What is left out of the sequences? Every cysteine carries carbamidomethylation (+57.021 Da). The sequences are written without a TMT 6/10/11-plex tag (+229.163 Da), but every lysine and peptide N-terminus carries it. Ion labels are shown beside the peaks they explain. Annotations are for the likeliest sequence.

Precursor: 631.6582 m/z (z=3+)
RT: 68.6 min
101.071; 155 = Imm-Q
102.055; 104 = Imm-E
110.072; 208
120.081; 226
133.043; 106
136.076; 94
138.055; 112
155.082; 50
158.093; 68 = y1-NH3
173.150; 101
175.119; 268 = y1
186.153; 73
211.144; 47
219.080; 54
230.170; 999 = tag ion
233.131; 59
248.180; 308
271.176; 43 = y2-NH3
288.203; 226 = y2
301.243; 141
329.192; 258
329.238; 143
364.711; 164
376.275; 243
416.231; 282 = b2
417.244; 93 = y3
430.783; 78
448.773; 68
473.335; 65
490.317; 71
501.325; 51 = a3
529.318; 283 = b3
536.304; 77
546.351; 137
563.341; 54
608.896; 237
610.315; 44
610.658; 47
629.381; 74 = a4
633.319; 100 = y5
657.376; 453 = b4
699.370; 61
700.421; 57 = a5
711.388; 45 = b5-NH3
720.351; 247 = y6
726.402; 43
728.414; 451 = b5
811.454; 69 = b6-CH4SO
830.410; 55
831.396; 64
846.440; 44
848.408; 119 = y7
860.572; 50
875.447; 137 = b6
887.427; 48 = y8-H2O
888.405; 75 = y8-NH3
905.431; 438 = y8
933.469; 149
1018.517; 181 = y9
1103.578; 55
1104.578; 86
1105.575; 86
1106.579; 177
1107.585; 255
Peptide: GELQAM(ox)LGQSSEELR (firm, 99%)
Mods: oxidation on M6; Monoisotopic mass: 1891.9512 Da; Cleavages seen: 12 of 14; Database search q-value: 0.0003; Precursor neutral mass: 1891.953 Da; Residues the ladder does not order: G1-E2, S11-E12

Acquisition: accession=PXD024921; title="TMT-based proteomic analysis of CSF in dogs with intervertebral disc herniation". Sample: Canis lupus familiaris. Conditions of this sample: material: cerebrospinal fluid; multiplexed groups: intervertebral disc herniation and healthy control, with pooled internal standard. Protease for the digest: trypsin. Instrument used: Q Exactive Plus.